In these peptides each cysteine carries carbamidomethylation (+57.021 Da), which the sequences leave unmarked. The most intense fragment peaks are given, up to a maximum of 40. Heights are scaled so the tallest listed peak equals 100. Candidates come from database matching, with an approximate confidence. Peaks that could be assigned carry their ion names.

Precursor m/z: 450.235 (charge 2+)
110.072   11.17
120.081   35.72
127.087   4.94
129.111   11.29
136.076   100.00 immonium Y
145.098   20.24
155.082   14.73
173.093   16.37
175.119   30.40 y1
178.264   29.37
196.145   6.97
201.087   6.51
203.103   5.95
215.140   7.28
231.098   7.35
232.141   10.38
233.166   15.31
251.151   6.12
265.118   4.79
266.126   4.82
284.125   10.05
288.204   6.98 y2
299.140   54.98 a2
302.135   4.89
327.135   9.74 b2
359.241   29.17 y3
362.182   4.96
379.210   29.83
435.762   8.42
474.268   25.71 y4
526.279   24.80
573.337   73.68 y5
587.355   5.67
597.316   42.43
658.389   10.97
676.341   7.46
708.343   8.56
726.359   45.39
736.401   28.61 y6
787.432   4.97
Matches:
1. YYVDAIR (firm)
Theoretical neutral mass: 898.4549 Da
Bonds covered: 6 of 6
Species: Rhizobium etli
Observed mass: 898.455 Da
Further peaks fit a co-eluting peptide: ATEAFFGR, charge 2, m/z 449.73; its peaks: 173.093 b2, 232.141 y2, 302.135 b3, 379.210 y3, 526.279 y4, 597.316 y5, 726.359 y6

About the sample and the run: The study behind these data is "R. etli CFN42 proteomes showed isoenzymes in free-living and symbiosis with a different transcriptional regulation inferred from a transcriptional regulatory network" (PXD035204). Material from Rhizobium etli CFN 42 was analysed. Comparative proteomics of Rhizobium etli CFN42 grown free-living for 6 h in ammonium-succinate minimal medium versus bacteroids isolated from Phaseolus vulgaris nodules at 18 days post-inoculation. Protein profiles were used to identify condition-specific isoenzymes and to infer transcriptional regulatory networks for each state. The sample: strain: CFN42; material: free-living cells; setting: free-living culture; time: 6 h growth; medium: minimal medium with ammonium chloride and succinate. Digestion: trypsin. Instrument: LTQ; fragmentation: HCD.